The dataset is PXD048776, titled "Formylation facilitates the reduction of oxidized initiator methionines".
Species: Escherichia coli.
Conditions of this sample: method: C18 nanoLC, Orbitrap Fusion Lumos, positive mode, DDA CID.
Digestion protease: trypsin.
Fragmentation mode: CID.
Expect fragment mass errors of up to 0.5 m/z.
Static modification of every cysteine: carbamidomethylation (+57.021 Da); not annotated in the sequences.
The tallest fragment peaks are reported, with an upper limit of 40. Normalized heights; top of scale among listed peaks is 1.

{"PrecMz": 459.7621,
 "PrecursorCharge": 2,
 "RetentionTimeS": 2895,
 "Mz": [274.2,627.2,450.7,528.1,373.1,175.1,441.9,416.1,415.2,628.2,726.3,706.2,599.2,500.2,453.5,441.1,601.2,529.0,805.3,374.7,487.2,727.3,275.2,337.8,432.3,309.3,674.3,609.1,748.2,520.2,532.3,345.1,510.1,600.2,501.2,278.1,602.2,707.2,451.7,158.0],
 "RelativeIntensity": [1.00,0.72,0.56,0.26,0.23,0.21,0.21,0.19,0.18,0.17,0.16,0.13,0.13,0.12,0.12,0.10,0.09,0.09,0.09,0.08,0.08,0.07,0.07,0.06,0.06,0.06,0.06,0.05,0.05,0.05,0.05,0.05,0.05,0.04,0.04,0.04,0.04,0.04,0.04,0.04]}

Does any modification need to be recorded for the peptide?
No, none.

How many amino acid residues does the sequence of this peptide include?
Residue count: 9.

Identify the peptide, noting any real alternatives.
- IGFNAAAVR (confidence 0.99)

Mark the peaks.
y1 175.1
y2 274.2
y3 345.1
y4 416.1
y5 487.2
y6 601.2
y7 748.2
y7²⁺ 374.7
y8 805.3
b4 432.3
y1-NH3 158.0
b4-NH3 415.2
b7-H2O 627.2
b8-H2O 726.3
p-H2O²⁺ 450.7
y6 isotope 602.2

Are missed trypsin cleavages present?
No.

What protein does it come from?
Uncharacterized HTH-type transcriptional regulator YfhH (yfhH, P37767), residues 157 to 165.